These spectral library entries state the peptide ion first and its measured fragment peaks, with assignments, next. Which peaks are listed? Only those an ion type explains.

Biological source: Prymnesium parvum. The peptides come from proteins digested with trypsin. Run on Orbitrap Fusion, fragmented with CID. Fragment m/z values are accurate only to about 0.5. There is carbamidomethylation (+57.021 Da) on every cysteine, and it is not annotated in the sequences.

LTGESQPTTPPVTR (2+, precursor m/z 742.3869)
276.16 51 y2
401.26 79 b4
470.33 24 b5-H2O
472.21 30 y4
488.22 36 b5
569.39 999 y5
588.27 42 a6
598.34 178 b6-H2O
599.27 258 b6-NH3
600.29 108 b6-NH3 iso1
616.36 361 b6
670.33 107 y6
671.38 57 y6 iso1
695.45 31 b7-H2O
713.51 30 b7
797.44 25 b8-NH3
814.32 23 b8
868.49 662 y8
897.49 174 b9-H2O
898.44 262 b9-NH3
899.48 34 b9-NH3 iso1
915.43 126 b9
1083.53 24 y10
Reliability: high

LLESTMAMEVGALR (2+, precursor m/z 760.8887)
288.26 157 y2
359.23 174 y3
416.25 180 y4
515.32 199 y5
644.28 216 y6
728.37 127 b7-H2O
751.41 999 p-H2O++
775.44 319 y7
846.49 320 y8
977.63 227 y9
1078.65 135 y10
1105.58 110 b10
Reliability: high

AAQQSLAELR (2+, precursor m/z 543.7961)
175.16 129 y1
271.14 132 b3
288.20 332 y2
399.15 197 b4
417.26 280 y3
470.25 43 y4-H2O
472.75 582 y8++
486.27 169 b5
487.26 55 b5 iso1
488.34 517 y4
508.31 85 y9++
534.80 999 p-H2O++
599.34 234 b6
601.42 212 y5
670.34 210 b7
688.35 430 y6
799.46 138 b8
816.39 469 y7
912.50 171 b9
Reliability: high

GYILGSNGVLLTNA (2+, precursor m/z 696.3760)
204.11 109 y2
221.09 108 b2
288.08 76 y3-NH3
305.13 582 y3
334.18 648 b3
418.22 444 y4
447.24 510 b4
448.24 94 b4 iso1
504.32 112 b5
531.30 610 y5
532.37 154 y5 iso1
591.30 243 b6
592.26 51 b6 iso1
613.39 57 y6-NH3
630.37 51 y6
670.48 59 y7-NH3
801.47 230 y8
802.50 84 y8 iso1
843.42 89 b9-H2O
844.45 114 b9-NH3
861.50 563 b9
862.49 146 b9 iso1
888.55 137 y9
928.43 139 y10-NH3
945.54 999 y10
946.52 383 y10 iso1
956.53 88 b10-H2O
974.54 479 b10
975.58 184 b10 iso1
1058.62 565 y11
1059.64 176 y11 iso1
1069.57 45 b11-H2O
1070.55 106 b11-NH3
1087.66 771 b11
1088.63 478 b11 iso1
1188.72 257 b12
1189.67 134 b12 iso1
Reliability: high